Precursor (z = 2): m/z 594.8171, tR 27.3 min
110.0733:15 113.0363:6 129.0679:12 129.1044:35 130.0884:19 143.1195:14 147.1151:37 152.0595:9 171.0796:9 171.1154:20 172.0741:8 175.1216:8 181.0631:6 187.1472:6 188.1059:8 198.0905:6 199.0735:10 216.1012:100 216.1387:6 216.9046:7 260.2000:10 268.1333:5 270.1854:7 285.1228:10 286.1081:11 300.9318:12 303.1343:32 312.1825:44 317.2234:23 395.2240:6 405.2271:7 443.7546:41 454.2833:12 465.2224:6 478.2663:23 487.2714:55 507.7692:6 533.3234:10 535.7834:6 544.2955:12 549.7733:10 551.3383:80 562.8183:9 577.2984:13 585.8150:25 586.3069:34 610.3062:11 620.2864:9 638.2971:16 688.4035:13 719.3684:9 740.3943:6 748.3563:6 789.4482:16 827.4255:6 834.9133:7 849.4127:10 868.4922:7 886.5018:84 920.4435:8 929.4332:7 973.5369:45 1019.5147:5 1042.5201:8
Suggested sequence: TNSPTHPHGIK (very strong, 99%)
Modified residues: none
Molecular formula: C51H81N17O16
Calculated monoisotopic mass: 1187.6047 Da
Source protein: YwbE family protein (CKN69_01170, A0A4R9CMN8)
Observed mass: 1187.620 Da
Stretches of unproven order: none
Peak assignments:
110.0733 15 imm(H)
113.0363 6 unassigned
129.0679 12 unassigned
129.1044 35 y1-H2O
130.0884 19 y1-NH3
143.1195 14 GI-CO internal
147.1151 37 y1
152.0595 9 unassigned
171.0796 9 unassigned
171.1154 20 GI internal
172.0741 8 unassigned
175.1216 8 unassigned
181.0631 6 unassigned
187.1472 6 unassigned
188.1059 8 a2
198.0905 6 b2-H2O
199.0735 10 b2-NH3
216.1012 100 b2
216.1387 6 unassigned
216.9046 7 unassigned
260.2000 10 y2
268.1333 5 unassigned
270.1854 7 unassigned
285.1228 10 b3-H2O
286.1081 11 b3-NH3
300.9318 12 unassigned
303.1343 32 b3
312.1825 44 unassigned
317.2234 23 y3
395.2240 6 y7^2
405.2271 7 PHGI internal
443.7546 41 y8^2
454.2833 12 y4
465.2224 6 b9^2
478.2663 23 y9-H2O^2
487.2714 55 y9^2
507.7692 6 unassigned
533.3234 10 unassigned
535.7834 6 y10-NH3^2
544.2955 12 y10^2
549.7733 10 unassigned
551.3383 80 y5
562.8183 9 unassigned
577.2984 13 unassigned
585.8150 25 p-H2O^2
586.3069 34 p-NH3^2
610.3062 11 a6
620.2864 9 b6-H2O
638.2971 16 b6
688.4035 13 y6
719.3684 9 unassigned
740.3943 6 unassigned
748.3563 6 unassigned
789.4482 16 y7
827.4255 6 unassigned
834.9133 7 unassigned
849.4127 10 unassigned
868.4922 7 y8-H2O
886.5018 84 y8
920.4435 8 unassigned
929.4332 7 b9
973.5369 45 y9
1019.5147 5 unassigned
1042.5201 8 b10

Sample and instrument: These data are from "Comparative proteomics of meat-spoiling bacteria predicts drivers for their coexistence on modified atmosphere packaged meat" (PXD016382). Sample details: material: bacterial cells; medium: meat simulation medium; time: exponential growth phase. The digest was prepared with trypsin. Run on Q Exactive HF-X, fragmented with HCD.